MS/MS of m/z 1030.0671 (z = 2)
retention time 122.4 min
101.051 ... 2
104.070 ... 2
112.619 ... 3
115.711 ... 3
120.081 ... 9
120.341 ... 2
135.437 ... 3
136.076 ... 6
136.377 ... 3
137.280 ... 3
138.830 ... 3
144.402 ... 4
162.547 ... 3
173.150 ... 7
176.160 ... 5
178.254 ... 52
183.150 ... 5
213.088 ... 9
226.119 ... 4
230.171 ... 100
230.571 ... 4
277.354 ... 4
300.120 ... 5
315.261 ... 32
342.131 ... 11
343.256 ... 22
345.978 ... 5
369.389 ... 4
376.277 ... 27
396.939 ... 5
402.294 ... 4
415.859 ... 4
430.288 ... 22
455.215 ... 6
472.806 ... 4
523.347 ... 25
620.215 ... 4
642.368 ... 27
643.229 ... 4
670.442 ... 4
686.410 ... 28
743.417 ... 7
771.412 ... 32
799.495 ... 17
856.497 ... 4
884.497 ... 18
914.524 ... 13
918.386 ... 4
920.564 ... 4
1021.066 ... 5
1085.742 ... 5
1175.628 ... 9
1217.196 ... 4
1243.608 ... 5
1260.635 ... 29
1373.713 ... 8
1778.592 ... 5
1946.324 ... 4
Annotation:
* 230.171 = tag ion
* 315.261 = a1
* 771.412 = b5
* 1260.635 = b9
* 686.410 = y3
* 376.277 = y1
* 642.368 = b4
* 523.347 = y2
* 343.256 = b1
* 430.288 = b2
* 884.497 = b6
* 799.495 = y4
* 914.524 = y5
* 342.131 = int. PDE
* 213.088 = int. PD
* 120.081 = Imm-F
* 1175.628 = y7
* 1373.713 = b10
* 743.417 = a5
* 136.076 = Imm-Y
* 455.215 = int. PDEL
* 300.120 = int. SPD
* 1021.066 = p-H2O²⁺
* 1243.608 = b9-NH3
* 402.294 = a2
* 856.497 = a6
First choice: (tmt)-ISPDELFNDIYFK(tmt)
Estimated probability: 99%
Precursor error: +5.7 ppm
Share of listed intensity explained: 73%
Cleavages seen: 10 of 12
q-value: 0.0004
Source protein: ABC transporter permease (Dhaf_0490, B8FU08)
Neutral mass: 2058.120 Da
Order taken from the database: P3-D4, F7-N8

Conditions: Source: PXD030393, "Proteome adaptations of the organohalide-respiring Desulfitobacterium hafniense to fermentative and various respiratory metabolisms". The sample comes from Desulfitobacterium hafniense DCB-2. Sample details: strain: DCB-2; material: cells; extract: OFF-Gel peptide fraction; fraction: 01. Enzyme: trypsin. Mass spectrometer: Orbitrap Fusion Lumos. Fragmentation method: HCD.